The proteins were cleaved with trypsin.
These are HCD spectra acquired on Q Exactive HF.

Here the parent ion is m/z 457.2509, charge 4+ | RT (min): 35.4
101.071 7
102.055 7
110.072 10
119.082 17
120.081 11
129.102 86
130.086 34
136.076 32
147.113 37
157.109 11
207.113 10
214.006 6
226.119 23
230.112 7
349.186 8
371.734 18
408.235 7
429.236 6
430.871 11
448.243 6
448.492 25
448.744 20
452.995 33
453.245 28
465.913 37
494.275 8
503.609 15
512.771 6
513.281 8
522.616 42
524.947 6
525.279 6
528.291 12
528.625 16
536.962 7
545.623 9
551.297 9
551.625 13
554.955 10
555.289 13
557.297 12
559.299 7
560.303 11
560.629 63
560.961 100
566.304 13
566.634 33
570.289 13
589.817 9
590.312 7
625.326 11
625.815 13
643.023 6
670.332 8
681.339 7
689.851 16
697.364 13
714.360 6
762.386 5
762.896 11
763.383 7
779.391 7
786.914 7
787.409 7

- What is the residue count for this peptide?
  The peptide is 16 residues long.

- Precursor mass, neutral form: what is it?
  From (m/z − 1.00728) × 4 we get 1824.974 Da.

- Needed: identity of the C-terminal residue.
  Lysine, written K.

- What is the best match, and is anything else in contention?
  * RPPGFDRVRNAEIGNK	very strong, 99%

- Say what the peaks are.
  560.96 b15(3+) 13C, 129.10 y1-H2O, 560.63 b15(3+), 522.62 b14(3+), 147.11 y1, 465.91 b12(3+), 130.09 y1-NH3, 453.00 precursor-NH3(4+), 453.25 precursor-NH3(4+) 13C, 689.85 b12-NH3(2+), 503.61 b13(3+), 557.30 y15(3+), 625.33 b11-NH3(2+), 560.30 y5, 120.08 immonium F, 589.82 b10-NH3(2+), 670.33 b6, 787.41 y14(2+) 13C, 102.06 immonium E, 408.24 b4, 786.91 y14(2+), 525.28 y14(3+) 13C, 524.95 y14(3+)

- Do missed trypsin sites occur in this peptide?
  2 left uncut: after R7 and R9.